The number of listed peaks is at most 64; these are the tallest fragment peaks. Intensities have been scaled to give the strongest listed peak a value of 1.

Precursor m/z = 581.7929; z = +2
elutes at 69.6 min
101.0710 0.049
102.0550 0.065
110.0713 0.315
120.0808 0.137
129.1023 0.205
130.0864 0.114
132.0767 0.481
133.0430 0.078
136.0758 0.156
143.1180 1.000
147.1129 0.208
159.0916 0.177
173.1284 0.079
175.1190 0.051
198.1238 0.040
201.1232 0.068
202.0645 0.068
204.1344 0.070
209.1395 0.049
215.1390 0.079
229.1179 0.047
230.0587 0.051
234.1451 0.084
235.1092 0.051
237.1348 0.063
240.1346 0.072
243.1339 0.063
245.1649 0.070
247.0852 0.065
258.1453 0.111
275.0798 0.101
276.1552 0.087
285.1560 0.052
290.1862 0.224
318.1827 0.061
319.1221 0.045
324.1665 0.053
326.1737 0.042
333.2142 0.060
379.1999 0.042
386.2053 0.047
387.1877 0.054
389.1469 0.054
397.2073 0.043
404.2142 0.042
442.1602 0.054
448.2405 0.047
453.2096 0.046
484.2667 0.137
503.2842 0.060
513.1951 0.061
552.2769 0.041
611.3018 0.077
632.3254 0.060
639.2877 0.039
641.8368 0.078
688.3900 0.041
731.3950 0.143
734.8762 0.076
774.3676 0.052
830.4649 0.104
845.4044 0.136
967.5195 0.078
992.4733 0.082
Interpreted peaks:
120.0808: imm(F)
129.1023: y1-H2O
130.0864: y1-NH3
136.0758: imm(Y)
143.1180: a1
147.1129: y1
234.1451: y2
290.1862: a2
318.1827: b2
333.2142: y3
442.1602: internal YYD
448.2405: y4
513.1951: internal AYYD
552.2769: b4
611.3018: y5
774.3676: y6
845.4044: y7
992.4733: y8
Ranking:
* [Carbamidomethyl]-IFAYYDVSK	85%
* other	15%
Mods: carbamidomethylation on the N-terminus; Elemental formula: C56H79N11O16; Monoisotopic mass: 1161.5706 Da; Precursor error: +0.5 ppm; Intensity explained: 42%; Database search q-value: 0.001; Taxon: Homo sapiens; Neutral mass: 1161.571 Da

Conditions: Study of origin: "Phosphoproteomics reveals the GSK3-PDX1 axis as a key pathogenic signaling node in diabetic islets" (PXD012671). The study covers Homo sapiens and Mus musculus. Sample conditions: material: pancreatic islets. The digestion used trypsin. MS instrument: Q Exactive | fragmentation: HCD.